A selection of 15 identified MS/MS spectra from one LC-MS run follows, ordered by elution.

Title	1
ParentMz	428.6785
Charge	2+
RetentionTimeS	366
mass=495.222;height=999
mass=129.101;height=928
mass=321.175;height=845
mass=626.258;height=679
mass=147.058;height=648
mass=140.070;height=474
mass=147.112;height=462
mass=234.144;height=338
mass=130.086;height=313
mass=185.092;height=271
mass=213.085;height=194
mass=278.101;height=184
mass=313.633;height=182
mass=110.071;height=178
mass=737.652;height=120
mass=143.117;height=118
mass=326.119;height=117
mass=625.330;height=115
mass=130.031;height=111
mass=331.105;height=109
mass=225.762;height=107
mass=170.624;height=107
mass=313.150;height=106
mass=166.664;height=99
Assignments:
147.112	y1
234.144	y2
321.175	y3
495.222	y4
626.258	y5
313.633	y5^2+
129.101	y1-18
130.086	y1-17
213.085	b2-18
Possible identities:
1. ETMC[+71.0371]SSK - 90%
Neutral mass: 855.342 Da

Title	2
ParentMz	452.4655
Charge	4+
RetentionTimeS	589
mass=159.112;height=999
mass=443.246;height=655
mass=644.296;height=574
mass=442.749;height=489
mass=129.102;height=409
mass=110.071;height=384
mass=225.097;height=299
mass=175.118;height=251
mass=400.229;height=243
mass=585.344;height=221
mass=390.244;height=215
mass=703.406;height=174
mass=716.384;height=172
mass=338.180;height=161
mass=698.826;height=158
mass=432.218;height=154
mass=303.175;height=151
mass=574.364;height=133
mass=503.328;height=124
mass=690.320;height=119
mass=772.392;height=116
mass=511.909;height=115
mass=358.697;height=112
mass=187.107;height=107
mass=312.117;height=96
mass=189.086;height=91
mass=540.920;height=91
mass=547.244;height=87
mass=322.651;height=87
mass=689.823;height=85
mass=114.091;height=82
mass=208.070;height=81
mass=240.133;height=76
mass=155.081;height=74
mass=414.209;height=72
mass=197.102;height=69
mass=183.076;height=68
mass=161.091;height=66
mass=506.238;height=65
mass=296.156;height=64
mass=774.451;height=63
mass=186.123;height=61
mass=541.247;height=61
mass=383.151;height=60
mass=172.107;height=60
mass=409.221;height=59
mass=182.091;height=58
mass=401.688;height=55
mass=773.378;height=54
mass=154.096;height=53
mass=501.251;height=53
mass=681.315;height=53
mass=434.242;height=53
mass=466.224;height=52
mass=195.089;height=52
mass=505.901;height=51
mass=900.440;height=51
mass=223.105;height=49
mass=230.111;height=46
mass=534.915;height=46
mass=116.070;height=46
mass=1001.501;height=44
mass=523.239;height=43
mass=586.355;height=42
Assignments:
175.118	y1
303.175	y2
432.218	y3
547.244	y4
644.296	y5
322.651	y5^2+
772.392	y6
900.440	y7
1001.501	y8
501.251	y8^2+
698.826	y12^2+
466.224	y12^3+
511.909	y13^3+
540.920	y14^3+
187.107	b2
414.209	y3-18
689.823	y12-18^2+
690.320	y12-17^2+
159.112	a2
195.089	HG internal
197.102	SH-28 internal
225.097	SH internal
230.111	TQ internal
110.071	immonium H
Possible identities:
1. SVSHGSNHTQKPDEQR - 99%
Modifications: none
Precursor mass error: -4.2 ppm
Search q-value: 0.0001
Neutral mass: 1805.833 Da
Probable co-eluting peptide: QAEAISKR (2+, m/z 451.75): y3 390.244, y4 503.328, y5 574.364, y6 703.406

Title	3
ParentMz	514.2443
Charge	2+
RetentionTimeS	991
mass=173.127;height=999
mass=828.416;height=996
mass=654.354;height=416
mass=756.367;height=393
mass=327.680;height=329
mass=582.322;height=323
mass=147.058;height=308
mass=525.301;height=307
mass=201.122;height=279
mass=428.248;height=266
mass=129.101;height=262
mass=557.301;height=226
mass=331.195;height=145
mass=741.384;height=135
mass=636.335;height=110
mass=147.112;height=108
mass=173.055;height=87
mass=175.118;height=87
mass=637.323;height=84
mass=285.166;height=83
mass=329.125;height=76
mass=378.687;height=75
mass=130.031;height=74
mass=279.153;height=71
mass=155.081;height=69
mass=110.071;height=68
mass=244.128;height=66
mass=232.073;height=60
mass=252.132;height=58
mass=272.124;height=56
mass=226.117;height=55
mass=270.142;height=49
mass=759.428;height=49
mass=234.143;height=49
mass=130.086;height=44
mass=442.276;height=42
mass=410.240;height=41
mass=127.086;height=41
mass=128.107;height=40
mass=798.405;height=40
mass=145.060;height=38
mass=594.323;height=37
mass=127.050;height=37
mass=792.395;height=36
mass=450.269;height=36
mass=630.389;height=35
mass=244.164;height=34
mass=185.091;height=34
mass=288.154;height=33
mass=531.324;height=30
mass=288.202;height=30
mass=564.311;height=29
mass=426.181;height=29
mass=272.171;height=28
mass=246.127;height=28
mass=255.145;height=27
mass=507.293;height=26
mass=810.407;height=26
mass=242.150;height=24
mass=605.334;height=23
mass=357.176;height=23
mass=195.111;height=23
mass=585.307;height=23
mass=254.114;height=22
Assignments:
147.112	y1
234.143	y2
331.195	y3
428.248	y4
525.301	y5
582.322	y6
756.367	y7
378.687	y7^2+
173.055	b2
272.124	b3
129.101	y1-18
130.086	y1-17
410.240	y4-18
507.293	y5-18
564.311	y6-18
254.114	b3-18
145.060	a2
244.128	a3
252.132	GPP internal
329.125	C[+71.0371]GP internal
426.181	C[+71.0371]GPP internal
Possible identities:
1. DGVC[+71.0371]GPPPSK - 90%
Neutral mass: 1026.474 Da

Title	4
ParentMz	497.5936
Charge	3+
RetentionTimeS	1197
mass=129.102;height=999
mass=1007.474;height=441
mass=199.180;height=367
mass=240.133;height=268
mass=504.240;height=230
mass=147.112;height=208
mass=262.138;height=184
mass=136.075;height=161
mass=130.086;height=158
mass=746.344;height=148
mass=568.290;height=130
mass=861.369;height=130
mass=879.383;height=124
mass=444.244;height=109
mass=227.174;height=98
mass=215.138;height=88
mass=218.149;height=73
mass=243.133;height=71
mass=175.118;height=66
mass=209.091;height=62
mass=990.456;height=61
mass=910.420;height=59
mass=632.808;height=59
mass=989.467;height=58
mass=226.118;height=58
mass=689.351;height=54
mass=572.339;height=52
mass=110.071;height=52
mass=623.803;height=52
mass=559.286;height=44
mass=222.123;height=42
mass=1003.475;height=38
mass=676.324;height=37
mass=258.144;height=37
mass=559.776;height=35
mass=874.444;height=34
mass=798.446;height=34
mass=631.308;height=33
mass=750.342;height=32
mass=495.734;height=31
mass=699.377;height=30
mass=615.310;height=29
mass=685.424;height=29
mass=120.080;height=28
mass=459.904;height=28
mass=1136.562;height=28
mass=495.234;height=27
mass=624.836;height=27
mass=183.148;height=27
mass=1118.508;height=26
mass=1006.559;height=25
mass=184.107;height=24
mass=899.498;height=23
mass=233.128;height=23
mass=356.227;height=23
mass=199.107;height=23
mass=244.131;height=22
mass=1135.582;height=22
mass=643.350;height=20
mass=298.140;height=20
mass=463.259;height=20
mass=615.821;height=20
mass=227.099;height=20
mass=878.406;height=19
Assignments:
147.112	y1
262.138	y2
910.420	y7
1007.474	y8
504.240	y8^2+
568.290	y9^2+
632.808	y10^2+
689.351	y11^2+
459.904	y11^3+
227.174	b2
129.102	y1-18
130.086	y1-17
244.131	y2-18
989.467	y8-18
990.456	y8-17
495.234	y8-18^2+
559.286	y9-18^2+
559.776	y9-17^2+
623.803	y10-18^2+
199.180	a2
215.138	LE-28 internal
240.133	EK-18 internal
243.133	LE internal
258.144	EK internal
746.344	PYVRDD internal
136.075	immonium Y
495.734	y8-18^2+ 13C
Possible identities:
1. LLEKPYVRDDDK - 90%
Modifications: none
Precursor mass error: -12.5 ppm
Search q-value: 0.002
Neutral mass: 1489.759 Da
Probable co-eluting peptide: NKIESAYIKPEAK (3+, m/z 497.61): y2 218.149, b3 356.227, y4 444.244, y5 572.339, y6 685.424

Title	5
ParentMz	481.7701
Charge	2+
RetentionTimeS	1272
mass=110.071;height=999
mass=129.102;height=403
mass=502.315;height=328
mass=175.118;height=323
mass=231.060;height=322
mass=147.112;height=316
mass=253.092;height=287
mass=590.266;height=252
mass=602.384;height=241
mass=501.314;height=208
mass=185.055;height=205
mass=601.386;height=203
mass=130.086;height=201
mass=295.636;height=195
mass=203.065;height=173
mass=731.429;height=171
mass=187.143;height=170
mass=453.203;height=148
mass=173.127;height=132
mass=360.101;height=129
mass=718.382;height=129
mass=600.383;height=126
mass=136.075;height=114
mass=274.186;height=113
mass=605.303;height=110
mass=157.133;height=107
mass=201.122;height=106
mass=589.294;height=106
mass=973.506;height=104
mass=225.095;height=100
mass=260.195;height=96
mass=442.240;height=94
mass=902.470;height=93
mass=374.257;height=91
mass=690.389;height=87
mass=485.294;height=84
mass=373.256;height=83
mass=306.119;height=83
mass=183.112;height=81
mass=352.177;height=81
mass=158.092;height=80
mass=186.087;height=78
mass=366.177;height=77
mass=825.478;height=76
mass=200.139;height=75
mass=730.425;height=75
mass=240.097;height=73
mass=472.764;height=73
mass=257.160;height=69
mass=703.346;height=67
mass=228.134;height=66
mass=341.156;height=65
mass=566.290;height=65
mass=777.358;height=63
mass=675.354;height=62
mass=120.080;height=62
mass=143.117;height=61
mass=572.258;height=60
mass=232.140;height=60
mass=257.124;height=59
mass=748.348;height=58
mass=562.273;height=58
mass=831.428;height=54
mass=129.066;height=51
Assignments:
147.112	y1
260.195	y2
825.478	y7
225.095	b2
453.203	b4
590.266	b5
295.636	b5^2+
703.346	b6
352.177	b6^2+
129.102	y1-18
130.086	y1-17
572.258	b5-18
562.273	a5
675.354	a6
472.764	p-18^2+
366.177	LDH internal
110.071	immonium H
Possible identities:
1. HSLDHLLK - 99%
Modifications: none
Precursor mass error: -9.2 ppm
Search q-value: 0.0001
Neutral mass: 961.526 Da
Probable co-eluting peptide: DDEVQVVR (2+, m/z 480.24): y1 175.118, b2 231.060, y2 274.186, b3 360.101, y3 373.256, y4 501.314, y5 600.383

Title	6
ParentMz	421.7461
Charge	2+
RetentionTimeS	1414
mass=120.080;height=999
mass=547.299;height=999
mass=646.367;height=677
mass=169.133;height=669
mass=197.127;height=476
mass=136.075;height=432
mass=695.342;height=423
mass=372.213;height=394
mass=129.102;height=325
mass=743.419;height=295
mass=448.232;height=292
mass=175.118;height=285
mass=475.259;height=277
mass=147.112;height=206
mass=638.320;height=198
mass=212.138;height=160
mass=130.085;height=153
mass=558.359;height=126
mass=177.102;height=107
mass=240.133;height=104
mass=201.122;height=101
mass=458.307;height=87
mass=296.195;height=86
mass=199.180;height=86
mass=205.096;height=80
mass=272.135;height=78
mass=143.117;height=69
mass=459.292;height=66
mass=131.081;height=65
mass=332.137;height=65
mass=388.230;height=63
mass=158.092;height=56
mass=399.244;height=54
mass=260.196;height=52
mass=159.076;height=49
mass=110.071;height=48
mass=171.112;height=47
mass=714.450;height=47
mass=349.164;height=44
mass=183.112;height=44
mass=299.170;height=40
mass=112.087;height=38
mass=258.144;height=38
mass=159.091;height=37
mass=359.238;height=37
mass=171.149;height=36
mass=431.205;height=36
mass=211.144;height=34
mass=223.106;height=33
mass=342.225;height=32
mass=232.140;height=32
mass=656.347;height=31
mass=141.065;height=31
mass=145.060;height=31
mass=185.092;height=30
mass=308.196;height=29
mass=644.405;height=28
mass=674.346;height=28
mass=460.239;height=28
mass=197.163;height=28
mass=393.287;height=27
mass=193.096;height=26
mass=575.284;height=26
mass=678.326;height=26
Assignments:
175.118	y1
349.164	y2
448.232	y3
547.299	y4
646.367	y5
743.419	y6
372.213	y6^2+
197.127	b2
296.195	b3
158.092	y1-17
332.137	y2-17
431.205	y3-17
169.133	a2
112.087	immonium R-17
Possible identities:
1. VPVVVC[+71.0371]R - 90%
Neutral mass: 841.478 Da
Probable co-eluting peptide: FGYSVNR (2+, m/z 421.71): b2 205.096, y3 388.230, y4 475.259, y5 638.320, y6 695.342

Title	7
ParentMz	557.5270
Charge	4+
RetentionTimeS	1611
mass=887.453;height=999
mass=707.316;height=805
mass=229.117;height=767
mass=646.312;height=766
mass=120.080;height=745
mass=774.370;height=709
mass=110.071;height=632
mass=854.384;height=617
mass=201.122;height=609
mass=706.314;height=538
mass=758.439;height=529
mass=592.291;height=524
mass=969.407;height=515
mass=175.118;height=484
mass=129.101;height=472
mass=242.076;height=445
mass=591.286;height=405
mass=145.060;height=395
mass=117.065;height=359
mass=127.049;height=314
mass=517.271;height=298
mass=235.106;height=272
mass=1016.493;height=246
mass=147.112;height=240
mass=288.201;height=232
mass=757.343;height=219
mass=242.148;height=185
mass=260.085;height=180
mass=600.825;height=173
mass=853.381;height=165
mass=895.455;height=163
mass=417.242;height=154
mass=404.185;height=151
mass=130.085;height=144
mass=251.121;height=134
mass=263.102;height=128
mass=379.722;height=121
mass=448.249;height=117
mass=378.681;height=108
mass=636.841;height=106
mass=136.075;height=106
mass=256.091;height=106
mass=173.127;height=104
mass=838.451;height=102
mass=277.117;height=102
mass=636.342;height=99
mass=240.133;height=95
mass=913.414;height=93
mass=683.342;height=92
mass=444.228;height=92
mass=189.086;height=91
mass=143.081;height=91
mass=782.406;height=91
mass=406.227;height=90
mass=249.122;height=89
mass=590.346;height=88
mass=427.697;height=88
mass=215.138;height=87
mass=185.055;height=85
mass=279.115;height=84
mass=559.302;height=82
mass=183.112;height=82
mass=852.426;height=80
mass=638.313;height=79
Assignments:
147.112	y1
406.227	y4
590.346	y6
758.439	y8
379.722	y8^2+
448.249	y9^2+
600.825	y12^2+
636.342	y13^2+
838.451	y16^2+
559.302	y16^3+
145.060	b2
129.101	y1-18
130.085	y1-17
201.122	y2-17
895.455	y17-17^2+
127.049	b2-18
256.091	b3-18
117.065	a2
240.133	APA internal
110.071	immonium H
120.080	immonium F
636.841	y13^2+ 13C
Possible identities:
1. GSEFMFEKAPAHHPAAISTAK - 90%
Modifications: none
Precursor mass error: -4.6 ppm
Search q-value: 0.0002
Neutral mass: 2226.079 Da
Probable co-eluting peptide: VELQELNDR (2+, m/z 558.29): y1 175.118, b2 229.117, y3 404.185, y4 517.271, y5 646.312, y6 774.370, y7 887.453, y8 1016.493

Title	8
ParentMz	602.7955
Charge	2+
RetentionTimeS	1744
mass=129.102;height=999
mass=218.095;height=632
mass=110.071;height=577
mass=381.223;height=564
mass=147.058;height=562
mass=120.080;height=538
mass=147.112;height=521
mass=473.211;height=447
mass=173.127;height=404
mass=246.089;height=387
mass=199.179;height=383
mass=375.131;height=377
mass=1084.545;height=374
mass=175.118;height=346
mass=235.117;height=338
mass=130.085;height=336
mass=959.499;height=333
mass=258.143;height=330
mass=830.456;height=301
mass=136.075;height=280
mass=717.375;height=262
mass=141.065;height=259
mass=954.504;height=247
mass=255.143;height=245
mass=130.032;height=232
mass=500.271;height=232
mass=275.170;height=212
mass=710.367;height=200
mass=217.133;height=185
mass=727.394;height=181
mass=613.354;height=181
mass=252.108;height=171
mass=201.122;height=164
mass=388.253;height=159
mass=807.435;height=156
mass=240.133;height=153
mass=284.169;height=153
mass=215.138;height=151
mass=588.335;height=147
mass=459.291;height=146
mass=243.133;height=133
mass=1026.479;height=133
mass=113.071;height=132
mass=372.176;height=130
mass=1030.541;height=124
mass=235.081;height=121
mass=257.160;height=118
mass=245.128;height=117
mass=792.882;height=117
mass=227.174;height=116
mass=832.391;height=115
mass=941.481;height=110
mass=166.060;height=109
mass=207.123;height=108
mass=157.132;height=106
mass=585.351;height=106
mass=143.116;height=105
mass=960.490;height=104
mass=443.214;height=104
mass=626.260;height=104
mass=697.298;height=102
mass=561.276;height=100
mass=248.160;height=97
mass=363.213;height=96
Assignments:
147.112	y1
275.170	y2
388.253	y3
459.291	y4
588.335	y5
717.375	y6
830.456	y7
959.499	y8
1030.541	y9
246.089	b2
375.131	b3
129.102	y1-18
130.085	y1-17
257.160	y2-18
258.143	y2-17
941.481	y8-18
147.058	a1
218.095	a2
372.176	ELE internal
443.214	AELE internal
Possible identities:
1. C[+71.0371]AELEEALQK - 90%
Neutral mass: 1203.576 Da

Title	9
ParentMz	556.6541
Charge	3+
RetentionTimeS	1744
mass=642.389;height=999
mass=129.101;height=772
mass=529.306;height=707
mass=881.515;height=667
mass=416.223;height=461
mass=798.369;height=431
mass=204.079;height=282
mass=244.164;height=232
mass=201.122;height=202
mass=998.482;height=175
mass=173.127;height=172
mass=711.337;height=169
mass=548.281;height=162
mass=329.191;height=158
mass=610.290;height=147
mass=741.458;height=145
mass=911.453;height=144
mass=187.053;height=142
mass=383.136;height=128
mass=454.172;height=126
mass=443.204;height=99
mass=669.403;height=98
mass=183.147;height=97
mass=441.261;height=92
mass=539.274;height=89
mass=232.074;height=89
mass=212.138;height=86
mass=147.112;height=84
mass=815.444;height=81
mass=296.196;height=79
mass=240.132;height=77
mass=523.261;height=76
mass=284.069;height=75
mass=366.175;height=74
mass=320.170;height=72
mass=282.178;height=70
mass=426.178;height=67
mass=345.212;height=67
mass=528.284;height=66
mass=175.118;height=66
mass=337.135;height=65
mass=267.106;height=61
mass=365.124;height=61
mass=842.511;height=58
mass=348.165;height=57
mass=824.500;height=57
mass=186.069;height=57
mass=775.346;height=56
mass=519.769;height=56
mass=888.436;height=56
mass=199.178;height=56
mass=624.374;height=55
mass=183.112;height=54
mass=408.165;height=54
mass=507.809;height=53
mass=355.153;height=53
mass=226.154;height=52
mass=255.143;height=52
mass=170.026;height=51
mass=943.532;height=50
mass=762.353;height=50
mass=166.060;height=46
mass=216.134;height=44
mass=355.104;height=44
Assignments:
147.112	y1
244.164	y2
345.212	y3
815.444	y7
943.532	y8
669.403	y12^2+
129.101	y1-18
226.154	y2-18
Possible identities:
1. DSKPIALKEEIVTPK - 90%
Modifications: none
Precursor mass error: -6.0 ppm
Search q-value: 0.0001
Neutral mass: 1666.940 Da

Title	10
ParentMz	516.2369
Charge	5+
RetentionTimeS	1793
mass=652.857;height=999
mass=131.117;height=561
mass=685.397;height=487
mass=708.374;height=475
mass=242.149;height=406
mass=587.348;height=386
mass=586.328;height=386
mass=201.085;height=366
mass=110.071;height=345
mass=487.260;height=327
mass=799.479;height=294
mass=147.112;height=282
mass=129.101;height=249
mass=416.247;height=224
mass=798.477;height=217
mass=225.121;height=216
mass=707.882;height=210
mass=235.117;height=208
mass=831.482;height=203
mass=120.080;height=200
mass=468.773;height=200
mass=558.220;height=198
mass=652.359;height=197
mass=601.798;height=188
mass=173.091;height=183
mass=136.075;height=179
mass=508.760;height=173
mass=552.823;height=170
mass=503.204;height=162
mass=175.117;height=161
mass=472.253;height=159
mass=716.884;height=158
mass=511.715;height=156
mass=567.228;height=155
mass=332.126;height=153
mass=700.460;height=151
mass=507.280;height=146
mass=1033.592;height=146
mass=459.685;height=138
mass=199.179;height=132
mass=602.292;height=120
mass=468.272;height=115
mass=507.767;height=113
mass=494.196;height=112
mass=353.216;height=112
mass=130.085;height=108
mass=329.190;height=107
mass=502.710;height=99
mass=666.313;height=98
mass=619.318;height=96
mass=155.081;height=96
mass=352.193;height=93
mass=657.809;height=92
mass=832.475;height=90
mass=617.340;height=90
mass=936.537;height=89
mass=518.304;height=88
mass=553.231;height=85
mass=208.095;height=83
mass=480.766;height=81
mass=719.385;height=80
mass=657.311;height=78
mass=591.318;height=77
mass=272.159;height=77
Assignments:
147.112	y1
508.760	y8^2+
601.798	y10^2+
666.313	y11^2+
459.685	b8^2+
503.204	b9^2+
567.228	b10^2+
129.101	y1-18
130.085	y1-17
657.311	y11-18^2+
657.809	y11-17^2+
494.196	b9-18^2+
558.220	b10-18^2+
110.071	immonium H
120.080	immonium F
Possible identities:
1. (ac)-SGDHLHNDSQIEADFRLNDSHK - 90%
Modifications: acetylation on the N-terminus
Precursor mass error: -6.2 ppm
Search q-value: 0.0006
Neutral mass: 2576.148 Da

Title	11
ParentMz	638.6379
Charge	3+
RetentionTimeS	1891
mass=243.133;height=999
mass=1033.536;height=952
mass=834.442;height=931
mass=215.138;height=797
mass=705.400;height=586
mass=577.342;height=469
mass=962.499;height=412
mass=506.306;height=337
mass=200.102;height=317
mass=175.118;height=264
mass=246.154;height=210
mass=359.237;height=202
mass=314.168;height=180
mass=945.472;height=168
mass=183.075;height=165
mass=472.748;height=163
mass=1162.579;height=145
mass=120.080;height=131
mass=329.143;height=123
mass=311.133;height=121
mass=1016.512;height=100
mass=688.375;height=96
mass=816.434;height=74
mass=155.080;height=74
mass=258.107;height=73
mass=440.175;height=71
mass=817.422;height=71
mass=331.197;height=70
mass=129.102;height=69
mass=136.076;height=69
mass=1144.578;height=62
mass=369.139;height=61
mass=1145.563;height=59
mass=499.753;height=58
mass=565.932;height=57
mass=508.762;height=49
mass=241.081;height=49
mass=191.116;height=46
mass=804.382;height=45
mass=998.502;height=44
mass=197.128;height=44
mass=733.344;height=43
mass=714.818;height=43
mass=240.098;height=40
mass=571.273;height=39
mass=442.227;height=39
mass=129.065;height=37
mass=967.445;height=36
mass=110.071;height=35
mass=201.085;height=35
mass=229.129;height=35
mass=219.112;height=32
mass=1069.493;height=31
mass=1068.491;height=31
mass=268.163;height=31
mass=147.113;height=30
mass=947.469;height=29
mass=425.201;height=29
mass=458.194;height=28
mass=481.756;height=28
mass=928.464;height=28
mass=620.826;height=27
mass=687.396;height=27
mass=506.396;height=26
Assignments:
175.118	y1
733.344	y6
804.382	y7
967.445	y8
1068.491	y9
714.818	y12^2+
565.932	y15^3+
219.112	b2
947.469	b9
191.116	a2
120.080	immonium F
136.076	immonium Y
1069.493	y9 13C
Possible identities:
1. FAPGLSC[+71.0371]VTYAGDKEER - 90%
Neutral mass: 1912.892 Da
Probable co-eluting peptide: LEAQEQAFLAR (2+, m/z 638.34): b2 243.133, y2 246.154, b3 314.168, y3 359.237, b4 442.227, y4 506.306, b5 571.273, y5 577.342, y6 705.400, y7 834.442, y8 962.499, y9 1033.536, y10 1162.579

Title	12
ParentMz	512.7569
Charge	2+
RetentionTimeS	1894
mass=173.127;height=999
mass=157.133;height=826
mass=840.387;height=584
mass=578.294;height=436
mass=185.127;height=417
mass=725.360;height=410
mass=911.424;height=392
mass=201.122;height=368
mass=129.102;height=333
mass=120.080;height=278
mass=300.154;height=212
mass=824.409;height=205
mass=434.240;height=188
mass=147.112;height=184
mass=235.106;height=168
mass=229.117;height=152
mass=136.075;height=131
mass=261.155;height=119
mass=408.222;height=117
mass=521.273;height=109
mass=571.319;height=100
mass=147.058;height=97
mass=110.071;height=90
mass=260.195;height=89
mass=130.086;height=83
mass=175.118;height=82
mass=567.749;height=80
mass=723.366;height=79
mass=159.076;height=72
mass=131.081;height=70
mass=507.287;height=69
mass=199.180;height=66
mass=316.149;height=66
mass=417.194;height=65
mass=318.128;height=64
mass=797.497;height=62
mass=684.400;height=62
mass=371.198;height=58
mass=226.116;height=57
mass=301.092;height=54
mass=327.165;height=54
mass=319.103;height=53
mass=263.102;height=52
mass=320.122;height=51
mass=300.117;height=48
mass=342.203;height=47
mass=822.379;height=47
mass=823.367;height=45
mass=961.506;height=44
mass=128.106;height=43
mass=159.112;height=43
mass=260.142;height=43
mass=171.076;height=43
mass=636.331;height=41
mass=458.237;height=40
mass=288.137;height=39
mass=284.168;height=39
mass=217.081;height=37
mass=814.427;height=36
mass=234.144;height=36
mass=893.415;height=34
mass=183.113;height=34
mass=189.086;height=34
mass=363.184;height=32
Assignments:
147.112	y1
260.195	y2
434.240	y3
521.273	y4
578.294	y5
725.360	y6
363.184	y6^2+
840.387	y7
911.424	y8
185.127	b2
300.154	b3
129.102	y1-18
130.086	y1-17
822.379	y7-18
823.367	y7-17
893.415	y8-18
157.133	a2
235.106	DF-28 internal
260.142	C[+71.0371]L-28 internal
263.102	DF internal
288.137	C[+71.0371]L internal
319.103	GSC[+71.0371] internal
320.122	DFG internal
120.080	immonium F
Possible identities:
1. LADFGSC[+71.0371]LK - 90%
Neutral mass: 1023.499 Da

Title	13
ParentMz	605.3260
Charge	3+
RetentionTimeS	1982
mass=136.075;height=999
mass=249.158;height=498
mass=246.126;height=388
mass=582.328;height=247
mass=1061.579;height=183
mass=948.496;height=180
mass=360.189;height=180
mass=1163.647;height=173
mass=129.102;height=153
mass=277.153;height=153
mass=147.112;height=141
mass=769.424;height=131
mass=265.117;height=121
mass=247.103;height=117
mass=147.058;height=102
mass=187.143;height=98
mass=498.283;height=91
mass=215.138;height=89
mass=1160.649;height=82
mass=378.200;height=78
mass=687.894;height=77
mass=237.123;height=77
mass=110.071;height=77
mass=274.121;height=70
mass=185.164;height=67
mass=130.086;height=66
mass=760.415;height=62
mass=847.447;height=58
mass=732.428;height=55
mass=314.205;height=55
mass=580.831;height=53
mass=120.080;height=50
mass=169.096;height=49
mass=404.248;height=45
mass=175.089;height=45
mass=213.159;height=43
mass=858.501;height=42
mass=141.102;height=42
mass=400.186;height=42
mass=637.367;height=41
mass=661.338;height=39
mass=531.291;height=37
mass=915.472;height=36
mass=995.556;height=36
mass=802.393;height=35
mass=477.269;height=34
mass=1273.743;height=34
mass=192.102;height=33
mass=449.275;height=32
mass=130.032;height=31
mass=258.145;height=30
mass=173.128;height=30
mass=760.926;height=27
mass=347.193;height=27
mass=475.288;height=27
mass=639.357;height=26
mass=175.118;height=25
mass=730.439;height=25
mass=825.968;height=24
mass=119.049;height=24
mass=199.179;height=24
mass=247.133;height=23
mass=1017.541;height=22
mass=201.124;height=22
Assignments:
147.112	y1
404.248	y4
730.439	y7
858.501	y8
995.556	y9
498.283	y9^2+
1163.647	y11
582.328	y11^2+
274.121	b2
129.102	y1-18
130.086	y1-17
147.058	a1
246.126	a2
141.102	PA-28 internal
169.096	PA internal
173.128	VT-28 internal
185.164	LV-28 internal
187.143	TI-28 internal
201.124	VT internal
213.159	LV internal
215.138	TI internal
237.123	YT-28 internal
258.145	VTG internal
265.117	YT internal
314.205	LVT internal
360.189	YTI-18 internal
378.200	YTI internal
477.269	VYTI internal
661.338	PAHQNL internal
110.071	immonium H
136.075	immonium Y
Possible identities:
1. C[+71.0371]VYTIPAHQNLVTGVK - 90%
Neutral mass: 1812.956 Da
Probable co-eluting peptide: YLYTLVITDKEKAEK (3+, m/z 605.33): b2 277.153, y3 347.193, y4 475.288, y7 847.447, y8 948.496, y9 1061.579, y10 1160.649

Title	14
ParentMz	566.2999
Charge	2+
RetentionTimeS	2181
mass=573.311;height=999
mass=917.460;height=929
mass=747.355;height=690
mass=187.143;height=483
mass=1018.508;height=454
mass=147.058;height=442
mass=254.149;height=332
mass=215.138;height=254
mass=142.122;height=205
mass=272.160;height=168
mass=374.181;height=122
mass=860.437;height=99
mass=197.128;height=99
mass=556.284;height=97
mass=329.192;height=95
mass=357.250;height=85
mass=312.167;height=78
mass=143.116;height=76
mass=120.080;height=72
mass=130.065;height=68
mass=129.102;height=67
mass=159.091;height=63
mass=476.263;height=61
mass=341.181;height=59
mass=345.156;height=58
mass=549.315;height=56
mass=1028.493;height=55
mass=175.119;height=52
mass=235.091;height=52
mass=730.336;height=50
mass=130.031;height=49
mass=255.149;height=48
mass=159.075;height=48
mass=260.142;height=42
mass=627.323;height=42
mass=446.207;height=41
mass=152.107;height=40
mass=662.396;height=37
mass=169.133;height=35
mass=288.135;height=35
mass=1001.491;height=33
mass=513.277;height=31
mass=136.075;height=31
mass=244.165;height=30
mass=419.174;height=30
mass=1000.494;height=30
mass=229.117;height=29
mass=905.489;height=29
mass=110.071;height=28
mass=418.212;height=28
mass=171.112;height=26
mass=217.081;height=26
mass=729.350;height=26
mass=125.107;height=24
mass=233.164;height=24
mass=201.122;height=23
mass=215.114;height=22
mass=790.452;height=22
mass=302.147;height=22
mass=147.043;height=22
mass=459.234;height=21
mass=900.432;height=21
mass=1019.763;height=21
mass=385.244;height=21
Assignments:
175.119	y1
329.192	y3
476.263	y4
573.311	y5
747.355	y6
374.181	y6^2+
917.460	y8
459.234	y8^2+
1018.508	y9
215.138	b2
272.160	b3
385.244	b4
860.437	b8
255.149	y2-17
312.167	y3-17
556.284	y5-17
730.336	y6-17
900.432	y8-17
1000.494	y9-18
1001.491	y9-17
197.128	b2-18
254.149	b3-18
187.143	a2
244.165	a3
357.250	a4
143.116	GL-28 internal
159.075	TG internal
171.112	GL internal
260.142	LC[+71.0371]-28 internal
288.135	LC[+71.0371] internal
302.147	PFG internal
345.156	GLC[+71.0371] internal
419.174	C[+71.0371]PF internal
446.207	TGLC[+71.0371] internal
120.080	immonium F
Possible identities:
1. ITGLC[+71.0371]PFGPR - 90%
Neutral mass: 1130.585 Da

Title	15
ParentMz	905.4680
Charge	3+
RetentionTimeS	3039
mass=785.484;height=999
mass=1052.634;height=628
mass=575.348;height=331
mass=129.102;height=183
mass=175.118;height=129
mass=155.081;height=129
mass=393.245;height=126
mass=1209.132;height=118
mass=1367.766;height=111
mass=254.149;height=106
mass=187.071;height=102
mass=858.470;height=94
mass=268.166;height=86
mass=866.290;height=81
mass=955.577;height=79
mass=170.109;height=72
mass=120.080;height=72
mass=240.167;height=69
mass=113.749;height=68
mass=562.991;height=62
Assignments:
175.118	y1
575.348	y5
785.484	y7
393.245	y7^2+
955.577	y9
1052.634	y10
1367.766	y13
187.071	b2
155.081	GP internal
268.166	PGI internal
120.080	immonium F
Possible identities:
1. EGIDSEC[+71.0371]GPFIKLSDPGIPITVLSR - 90%
Neutral mass: 2713.382 Da

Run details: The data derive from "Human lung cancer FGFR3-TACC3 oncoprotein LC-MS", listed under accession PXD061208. Biological source: Homo sapiens. The study looks for interaction partners that may mediate oncogenesis driven by the FGFR3-TACC3 fusion in lung cancer. FLAG immunoprecipitates from A549 cells expressing FGFR3 or one of two FGFR3-TACC3 fusion variants (FTS, FTL) were analysed by label-free quantitative proteomics. The protein sample was treated with trypsin for digestion. How were the spectra acquired? On Orbitrap Exploris 480, using HCD.